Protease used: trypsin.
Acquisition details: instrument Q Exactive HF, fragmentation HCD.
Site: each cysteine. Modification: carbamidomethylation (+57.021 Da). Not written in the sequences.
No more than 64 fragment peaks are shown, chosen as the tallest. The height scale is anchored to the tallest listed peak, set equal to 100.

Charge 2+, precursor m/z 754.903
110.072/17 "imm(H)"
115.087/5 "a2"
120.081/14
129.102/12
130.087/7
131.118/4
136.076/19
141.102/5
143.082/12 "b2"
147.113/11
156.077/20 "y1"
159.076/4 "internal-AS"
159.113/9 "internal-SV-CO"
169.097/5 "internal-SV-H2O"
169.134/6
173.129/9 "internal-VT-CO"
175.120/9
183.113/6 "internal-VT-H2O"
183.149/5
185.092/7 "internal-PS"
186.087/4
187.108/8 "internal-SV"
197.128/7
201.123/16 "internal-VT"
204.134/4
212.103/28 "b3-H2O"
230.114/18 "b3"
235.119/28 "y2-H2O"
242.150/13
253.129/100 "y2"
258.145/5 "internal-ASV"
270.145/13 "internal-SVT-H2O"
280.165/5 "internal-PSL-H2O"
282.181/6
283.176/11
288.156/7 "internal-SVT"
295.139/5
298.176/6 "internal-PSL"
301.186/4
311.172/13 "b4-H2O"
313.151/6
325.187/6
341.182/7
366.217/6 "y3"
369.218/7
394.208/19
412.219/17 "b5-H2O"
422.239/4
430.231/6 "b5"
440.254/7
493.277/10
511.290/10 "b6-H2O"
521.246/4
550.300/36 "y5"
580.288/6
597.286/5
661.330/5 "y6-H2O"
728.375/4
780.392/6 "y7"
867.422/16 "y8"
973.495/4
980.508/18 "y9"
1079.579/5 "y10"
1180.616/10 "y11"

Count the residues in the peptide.
The peptide is 15 residues long.

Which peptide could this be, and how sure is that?
AASVTVISTEPSLPH
How sure: 99%

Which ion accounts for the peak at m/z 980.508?
m/z 980.508 corresponds to y9, i.e. the last 9 residues (ISTEPSLPH), charge 1+.

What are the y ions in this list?
y1, y2, y3, y5, y7, y8, y9, y10 and y11.

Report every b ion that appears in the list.
b2, b3 and b5.